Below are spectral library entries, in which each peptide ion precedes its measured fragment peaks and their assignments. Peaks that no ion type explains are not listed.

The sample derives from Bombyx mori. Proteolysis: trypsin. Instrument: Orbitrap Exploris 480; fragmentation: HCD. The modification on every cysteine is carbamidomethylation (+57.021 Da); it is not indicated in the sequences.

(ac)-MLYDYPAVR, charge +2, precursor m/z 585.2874
136.076 (72) imm Y
141.103 (4) int. PA-CO
143.118 (8) int. AV-CO
146.064 (12) a1
169.098 (7) int. PA
171.113 (6) int. AV
174.059 (9) b1
175.119 (29) y1
249.160 (25) int. LY-CO
251.104 (6) int. YD-CO
257.162 (5) y2-NH3
268.166 (4) int. PAV
277.155 (8) int. LY
279.098 (9) int. YD
287.143 (22) b2
345.226 (3) y3
392.183 (17) int. LYD
425.253 (14) y4-NH3
442.279 (50) y4
588.317 (5) y5-NH3
605.342 (100) y5
720.369 (79) y6
883.433 (62) y7
996.520 (12) y8
Confidence: 0.99

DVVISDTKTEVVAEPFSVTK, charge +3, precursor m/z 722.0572
171.113 (8) int. VA
185.165 (20) int. VI-CO
187.108 (100) a2
201.124 (5) int. IS
213.160 (10) int. VI
215.103 (90) b2
217.134 (6) int. PF-CO
230.151 (14) y2-H2O
245.129 (9) int. PF
248.161 (15) y2
314.174 (42) b3
332.161 (7) int. PFS
339.696 (7) y6++
347.230 (7) y3
427.259 (6) b4
434.263 (13) y4
678.384 (64) y6
768.416 (5) y14++
789.422 (7) y7-H2O
807.430 (15) y7
860.442 (11) y8-H2O
869.453 (12) y16++
878.464 (38) y8
925.984 (9) y17++
926.481 (16) y17++ iso1
975.538 (7) y18++
977.531 (25) y9
1070.538 (5) b10-H2O
1076.594 (11) y10
1088.549 (14) b10
1187.624 (13) b11
1205.641 (8) y11
1306.691 (18) y12
Confidence: 0.90